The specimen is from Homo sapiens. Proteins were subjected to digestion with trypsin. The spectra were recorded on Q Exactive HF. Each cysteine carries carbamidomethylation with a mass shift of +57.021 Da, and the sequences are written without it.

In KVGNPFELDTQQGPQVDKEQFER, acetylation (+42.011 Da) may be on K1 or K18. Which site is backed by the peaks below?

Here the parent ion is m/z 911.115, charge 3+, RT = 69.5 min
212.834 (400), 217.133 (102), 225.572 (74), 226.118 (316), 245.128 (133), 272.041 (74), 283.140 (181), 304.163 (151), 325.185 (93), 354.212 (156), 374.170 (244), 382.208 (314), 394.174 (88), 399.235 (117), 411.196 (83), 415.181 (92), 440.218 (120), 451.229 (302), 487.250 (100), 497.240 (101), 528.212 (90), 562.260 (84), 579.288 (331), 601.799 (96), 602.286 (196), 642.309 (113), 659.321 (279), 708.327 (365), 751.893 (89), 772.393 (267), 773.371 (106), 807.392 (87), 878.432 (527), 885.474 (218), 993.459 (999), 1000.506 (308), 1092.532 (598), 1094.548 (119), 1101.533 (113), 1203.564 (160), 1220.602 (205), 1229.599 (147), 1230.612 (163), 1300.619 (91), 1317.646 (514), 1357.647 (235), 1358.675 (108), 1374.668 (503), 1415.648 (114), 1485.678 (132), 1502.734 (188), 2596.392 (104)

Take y6 at 878.432, y7 at 993.459 and y8 at 1092.532: this evidence fits K18 and not K1. The position is K18, as in KVGNPFELDTQQGPQVDK(+42.01)EQFER.

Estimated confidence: 99%
Annotation: 217.133: int(PF-CO) | 226.118: y3(2+) | 245.128: int(PF) | 283.140: int(QGP) | 304.163: y2 | 325.185: int(PQV) | 374.170: int(PFE) | 382.208: b4-NH3 | 399.235: b4 | 411.196: int(QQGP) | 415.181: int(DK(+42.01)E) | 451.229: y3 | 497.240: y7(2+) | 562.260: y4-NH3 | 579.288: y4 | 601.799: y9-H2O(2+) | 602.286: y9-NH3(2+) | 659.321: y10(2+) | 708.327: y5 | 772.393: b7 | 807.392: y13-NH3(2+) | 878.432: y6 | 885.474: b8 | 993.459: y7 | 1000.506: b9 | 1092.532: y8 | 1203.564: y9-NH3 | 1220.602: y9 | 1229.599: b11 | 1230.612: b11 13C | 1300.619: y10-NH3 | 1317.646: y10 | 1357.647: y11-NH3 | 1374.668: y11 | 1485.678: y12-NH3 | 1502.734: y12